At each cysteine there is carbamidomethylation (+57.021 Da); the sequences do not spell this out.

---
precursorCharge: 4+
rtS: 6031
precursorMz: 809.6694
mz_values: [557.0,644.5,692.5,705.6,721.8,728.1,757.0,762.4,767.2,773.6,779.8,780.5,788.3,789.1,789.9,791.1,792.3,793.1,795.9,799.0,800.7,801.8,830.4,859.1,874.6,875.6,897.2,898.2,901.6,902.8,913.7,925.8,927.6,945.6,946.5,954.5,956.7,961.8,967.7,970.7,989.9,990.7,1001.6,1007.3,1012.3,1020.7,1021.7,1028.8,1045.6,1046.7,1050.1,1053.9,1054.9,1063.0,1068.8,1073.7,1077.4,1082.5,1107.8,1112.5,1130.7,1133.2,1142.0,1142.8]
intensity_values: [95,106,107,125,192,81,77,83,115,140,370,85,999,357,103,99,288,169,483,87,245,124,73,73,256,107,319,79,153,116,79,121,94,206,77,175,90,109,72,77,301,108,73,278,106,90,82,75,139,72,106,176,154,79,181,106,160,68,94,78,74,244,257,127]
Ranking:
1. [Carbamyl]-RYALPNSEVMIHQPLGGAQGQATEIEIAAK (moderate)
Measured neutral mass: 3234.648 Da
Fragment annotation: 644.5 [y(6) or b(5)], 728.1 [b(12)^2+], 773.6 [y(7)], 788.3 [b(22)^3+], 874.6 [y(8)], 875.6 [y(8) iso1], 897.2 [b(15)^2+], 925.8 [b(16)^2+], 927.6 [y(9)-18], 945.6 [y(9)], 946.5 [y(9) iso1], 989.9 [b(18)^2+], 1053.9 [b(19)^2+], 1073.7 [y(10) or b(9)], 1130.7 [y(11)]

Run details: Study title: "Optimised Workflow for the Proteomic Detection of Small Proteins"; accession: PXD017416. Taxonomy: Bacillus subtilis subsp. subtilis str. 168. Conditions of this sample: strain: 168 trp+; material: cells; extract: Lys-C digest; method: LTQ Orbitrap Elite, CID. Fragmentation: CID. Fragment tolerance: 0.5 m/z.